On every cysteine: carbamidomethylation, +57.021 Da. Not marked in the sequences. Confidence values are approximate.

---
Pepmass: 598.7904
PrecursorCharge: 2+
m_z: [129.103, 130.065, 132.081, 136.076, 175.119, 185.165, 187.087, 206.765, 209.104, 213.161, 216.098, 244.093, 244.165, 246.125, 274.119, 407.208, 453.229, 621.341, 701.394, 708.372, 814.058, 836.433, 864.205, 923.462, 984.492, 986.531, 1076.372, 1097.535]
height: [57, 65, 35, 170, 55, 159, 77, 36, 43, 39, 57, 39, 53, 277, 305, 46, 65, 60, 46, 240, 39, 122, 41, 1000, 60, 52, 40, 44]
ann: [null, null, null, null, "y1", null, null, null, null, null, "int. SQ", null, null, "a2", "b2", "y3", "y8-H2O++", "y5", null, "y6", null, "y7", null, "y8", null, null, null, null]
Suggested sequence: SWSQSTIMTR [near certain, 99%]
Modified residues: none; Formula: C50H81N15O17S; Error: +0.6 ppm; Backbone bonds with an ion: 6 of 9; Observed mass: 1195.566 Da

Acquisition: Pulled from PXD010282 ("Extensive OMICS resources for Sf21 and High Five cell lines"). Organisms in this study: Spodoptera frugiperda and Trichoplusia ni. Experimental condition: strain: High Five; material: cells; extract: tryptic peptides, high pH reversed-phase prefractionated; method: MaxQuant Andromeda peak list, HCD FTMS. Digestion was done with trypsin. Peaks come from MaxQuant's processed lists, in which most multiply charged fragments are given as 1+.